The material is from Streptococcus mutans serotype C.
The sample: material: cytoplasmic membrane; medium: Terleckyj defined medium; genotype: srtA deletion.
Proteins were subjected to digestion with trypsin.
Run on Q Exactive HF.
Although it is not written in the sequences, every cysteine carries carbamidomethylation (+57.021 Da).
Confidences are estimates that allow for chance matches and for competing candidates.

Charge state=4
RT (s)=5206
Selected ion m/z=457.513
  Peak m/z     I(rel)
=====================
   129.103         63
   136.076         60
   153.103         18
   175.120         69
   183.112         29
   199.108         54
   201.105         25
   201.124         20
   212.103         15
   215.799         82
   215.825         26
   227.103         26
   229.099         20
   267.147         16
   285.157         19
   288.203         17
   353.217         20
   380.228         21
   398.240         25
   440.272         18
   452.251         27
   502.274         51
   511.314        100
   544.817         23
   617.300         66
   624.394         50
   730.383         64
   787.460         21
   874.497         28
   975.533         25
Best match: QVGIIPMLTSYIAHRK - very high
Mods: none | Theoretical neutral mass: 1826.0237 Da | Bond coverage: 9 of 15 | Protein's organism: Streptococcus mutans | Observed mass: 1826.023 Da
Peak labels: {"129.103": "y1-18", "136.076": "imm(Y)", "267.147": "b3-18", "285.157": "b3", "380.228": "b4-18", "398.240": "b4", "440.272": "y3", "511.314": "b5", "544.817": "y9(2+)", "624.394": "y5", "787.460": "y6", "874.497": "y7", "975.533": "y8"}